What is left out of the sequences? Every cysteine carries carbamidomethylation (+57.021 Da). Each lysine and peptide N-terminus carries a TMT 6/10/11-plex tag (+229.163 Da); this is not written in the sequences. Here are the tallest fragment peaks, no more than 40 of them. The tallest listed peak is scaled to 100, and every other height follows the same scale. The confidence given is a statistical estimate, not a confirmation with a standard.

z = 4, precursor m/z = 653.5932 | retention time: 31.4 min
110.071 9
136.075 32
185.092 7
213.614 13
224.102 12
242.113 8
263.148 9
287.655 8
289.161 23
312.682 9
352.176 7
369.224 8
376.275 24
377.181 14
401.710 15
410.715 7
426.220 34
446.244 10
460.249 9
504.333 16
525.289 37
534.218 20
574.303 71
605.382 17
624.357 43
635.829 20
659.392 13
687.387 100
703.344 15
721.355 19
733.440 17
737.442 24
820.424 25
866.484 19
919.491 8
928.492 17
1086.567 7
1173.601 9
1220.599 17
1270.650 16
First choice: SSTESVVSSVNEGVESAGATQK
P(correct): 0.90
Modifications: only the fixed ones; Elemental formula: C102[13C]8H185N27[15N]2O43; Calculated mass: 2610.3390 Da; Error: +1.8 ppm; Matched intensity: 20%; Bond coverage: 7 of 21; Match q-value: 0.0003; Measured neutral mass: 2610.344 Da; Order not fixed by the main ion series: S1-S5, S8-A17, G18-A19
Peaks accounted for: 820.424 = b6, 376.275 = y1, 721.355 = b5, 605.382 = y3, 733.440 = y5, 504.333 = y2, 703.344 = b5-H2O, 659.392 = y4-NH3, 919.491 = b7
Apparently also in the isolation window: SEQIPSGYEIVVHGGR/3 at m/z 653.02, with 289.161 = y3, 426.220 = y4, 446.244 = b2, 525.289 = y5, 574.303 = b3, 624.357 = y6, 687.387 = b4, 737.442 = y7, 866.484 = y8, 928.492 = b7, 1086.567 = y10, 1173.601 = y11, 1220.599 = b9, 1270.650 = y12

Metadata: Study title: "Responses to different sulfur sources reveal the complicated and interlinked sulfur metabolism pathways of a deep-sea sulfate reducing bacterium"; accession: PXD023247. Taxonomy: Oceanidesulfovibrio marinus. The proteins had been digested by trypsin. For these measurements the instrument was Q Exactive Plus and fragmentation was done by HCD.